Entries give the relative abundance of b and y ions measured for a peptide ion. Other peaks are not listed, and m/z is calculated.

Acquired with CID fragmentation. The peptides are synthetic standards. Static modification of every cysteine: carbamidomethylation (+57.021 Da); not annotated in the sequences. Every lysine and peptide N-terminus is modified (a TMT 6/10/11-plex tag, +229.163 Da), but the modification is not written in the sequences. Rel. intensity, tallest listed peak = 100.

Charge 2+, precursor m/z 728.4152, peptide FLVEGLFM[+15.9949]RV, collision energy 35
490.3227; 50 b_2 / 589.3911; 50 b_3 / 669.8757; 50 b_9++ / 718.4337; 100 b_4 /
738.3967; 50 y_6 / 888.5392; 50 b_6

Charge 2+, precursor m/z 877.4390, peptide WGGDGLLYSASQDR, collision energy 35
416.2495; 10 b_1 / 473.2710; 5 b_2 / 505.2365; 3 y_4 / 530.2924; 3 b_3 /
576.2736; 4 y_5 / 645.3194; 96 b_4 / 663.3057; 10 y_6 / 702.3409; 6 b_5 /
815.4249; 18 b_6 / 826.3690; 11 y_7 / 928.5090; 21 b_7 / 939.4531; 12 y_8 /
1052.5371; 3 y_9 / 1091.5723; 18 b_8 / 1109.5586; 100 y_10 / 1178.6044; 6 b_9 /
1224.5854; 3 y_11 / 1249.6415; 6 b_10 / 1281.6069; 6 y_12 / 1336.6735; 6 b_11 /
1338.6284; 24 y_13 / 1464.7321; 2 b_12 / 1579.7590; 27 b_13

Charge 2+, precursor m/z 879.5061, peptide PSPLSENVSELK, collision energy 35
376.2757; 59 y_1 / 414.2550; 69 b_2 / 489.3598; 81 y_2 / 511.3078; 2 b_3 /
524.2978; 2 y_7++ / 618.4024; 24 y_3 / 624.3918; 39 b_4 / 672.8823; 4 y_10++ /
705.4344; 64 y_4 / 711.4238; 21 b_5 / 716.3983; 3 y_11++ / 804.5028; 25 y_5 /
840.4664; 49 b_6 / 918.5458; 56 y_6 / 954.5094; 34 b_7 / 1047.5884; 21 y_7 /
1053.5778; 40 b_8 / 1134.6204; 50 y_8 / 1140.6099; 18 b_9 / 1247.7045; 7 y_9 /
1269.6525; 69 b_10 / 1344.7572; 100 y_10 / 1382.7365; 43 b_11 / 1431.7892; 17 y_11

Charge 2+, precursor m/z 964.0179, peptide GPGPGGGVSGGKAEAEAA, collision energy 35
287.1917; 3 b_1 / 441.2659; 5 b_3 / 595.3401; 3 b_5 / 652.3616; 4 b_6 /
683.8958; 7 b_12++ / 709.3831; 5 b_7 / 719.4144; 1 b_13++ / 743.8886; 6 y_15++ /
772.3993; 1 y_16++ / 783.9357; 27 b_14++ / 808.4515; 11 b_8 / 820.9257; 29 y_17++ /
883.9755; 100 b_16++ / 895.4835; 7 b_9 / 918.5094; 3 y_7 / 919.4941; 87 b_17++ /
952.5049; 1 b_10 / 975.5308; 2 y_8 / 1009.5264; 1 b_11 / 1032.5522; 10 y_9 /
1119.5844; 14 y_10 / 1218.6527; 2 y_11 / 1275.6742; 5 y_12 / 1332.6957; 5 y_13 /
1389.7172; 2 y_14 / 1486.7699; 6 y_15 / 1543.7914; 1 y_16 / 1640.8441; 5 y_17